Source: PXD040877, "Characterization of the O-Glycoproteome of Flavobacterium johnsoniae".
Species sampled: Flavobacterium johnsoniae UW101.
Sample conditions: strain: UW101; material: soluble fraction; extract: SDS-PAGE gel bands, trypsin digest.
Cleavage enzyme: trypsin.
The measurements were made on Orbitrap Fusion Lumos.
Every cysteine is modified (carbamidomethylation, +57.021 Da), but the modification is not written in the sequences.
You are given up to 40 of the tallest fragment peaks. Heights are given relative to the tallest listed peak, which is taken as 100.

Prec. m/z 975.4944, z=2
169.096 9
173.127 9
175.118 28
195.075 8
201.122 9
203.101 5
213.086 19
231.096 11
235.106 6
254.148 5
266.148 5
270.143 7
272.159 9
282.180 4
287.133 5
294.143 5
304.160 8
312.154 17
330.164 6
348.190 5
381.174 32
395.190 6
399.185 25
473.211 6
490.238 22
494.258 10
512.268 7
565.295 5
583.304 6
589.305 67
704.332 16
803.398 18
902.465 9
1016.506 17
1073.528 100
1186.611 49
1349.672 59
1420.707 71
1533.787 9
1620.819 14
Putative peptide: ETVSIAYLGNVVDVWER (prob. 99%)
Molecular formula: C88H136N22O28 | Theoretical neutral mass: 1948.9894 Da | Share of listed intensity explained: 87% | Bonds covered: 15 of 16 | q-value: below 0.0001 | From protein: Urocanate hydratase (hutU, A5FIN3) | Observed mass: 1948.974 Da
Explained peaks: 173.127 -> TV-CO internal, 175.118 -> y1, 201.122 -> TV internal, 203.101 -> a2, 213.086 -> b2-H2O, 231.096 -> b2, 235.106 -> AY internal, 254.148 -> SIA-H2O internal, 272.159 -> SIA internal, 287.133 -> y2-NH3, 304.160 -> y2, 312.154 -> b3-H2O, 330.164 -> b3, 348.190 -> IAY internal, 399.185 -> b4-H2O, 473.211 -> y3-NH3, 490.238 -> y3, 512.268 -> b5-H2O, 583.304 -> b6-H2O, 589.305 -> y4, 704.332 -> y5, 803.398 -> y6, 902.465 -> y7, 1016.506 -> y8, 1073.528 -> y9, 1186.611 -> y10, 1349.672 -> y11, 1420.707 -> y12, 1533.787 -> y13, 1620.819 -> y14